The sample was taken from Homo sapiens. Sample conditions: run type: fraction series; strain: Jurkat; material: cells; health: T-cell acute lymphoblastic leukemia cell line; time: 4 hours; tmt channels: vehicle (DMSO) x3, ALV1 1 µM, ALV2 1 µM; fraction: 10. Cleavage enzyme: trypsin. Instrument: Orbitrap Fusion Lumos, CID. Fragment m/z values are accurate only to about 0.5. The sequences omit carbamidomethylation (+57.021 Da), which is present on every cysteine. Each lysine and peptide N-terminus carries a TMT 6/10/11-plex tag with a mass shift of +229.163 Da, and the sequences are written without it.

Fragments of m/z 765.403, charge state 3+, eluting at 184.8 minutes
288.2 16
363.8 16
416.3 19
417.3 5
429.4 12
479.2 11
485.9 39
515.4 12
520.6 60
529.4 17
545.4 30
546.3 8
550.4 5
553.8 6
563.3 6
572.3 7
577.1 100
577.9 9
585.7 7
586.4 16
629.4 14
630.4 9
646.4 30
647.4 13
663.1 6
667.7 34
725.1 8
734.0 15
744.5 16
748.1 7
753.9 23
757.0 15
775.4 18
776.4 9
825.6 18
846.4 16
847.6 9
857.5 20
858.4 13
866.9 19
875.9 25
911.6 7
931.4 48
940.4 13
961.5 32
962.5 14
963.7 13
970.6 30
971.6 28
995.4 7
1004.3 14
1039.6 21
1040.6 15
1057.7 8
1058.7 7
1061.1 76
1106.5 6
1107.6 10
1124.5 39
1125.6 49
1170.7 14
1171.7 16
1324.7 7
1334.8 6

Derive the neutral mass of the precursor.
With 1.00728 as the proton mass, (m/z − 1.00728) × 3 = 2293.187 Da.

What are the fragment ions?
288.2 (y2), 416.3 (y3), 545.4 (y4), 646.4 (y5), 775.4 (y6), 846.4 (y7), 961.5 (y8), 1124.5 (y9), 1324.7 (y11), 663.1 (y11^2), 515.4 (b3), 572.3 (b4), 857.5 (b7), 970.6 (b8), 485.9 (b8^2), 1057.7 (b9), 529.4 (b9^2), 1170.7 (b10), 667.7 (b11^2), 725.1 (b12^2), 875.9 (b15^2), 940.4 (b16^2), 1004.3 (b17^2), 1106.5 (y9-H2O), 1107.6 (y9-NH3), 553.8 (y9-H2O^2), 1039.6 (b9-H2O), 520.6 (b9-H2O^2), 577.1 (b10-H2O^2), 629.4 (b5 or y5-NH3), 417.3 (y3 M+1), 546.3 (y4 M+1), 647.4 (y5 M+1), 776.4 (y6 M+1), 847.6 (y7 M+1), 858.4 (b7 M+1), 962.5 (y8 M+1), 1040.6 (b9-H2O M+1), 1058.7 (b9 M+1)

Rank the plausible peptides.
TLAGGPMISIYDAETEQLR (99%)

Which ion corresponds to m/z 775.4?
For m/z 775.4, the assignment is y6: the last 6 residues (ETEQLR), charge 1+.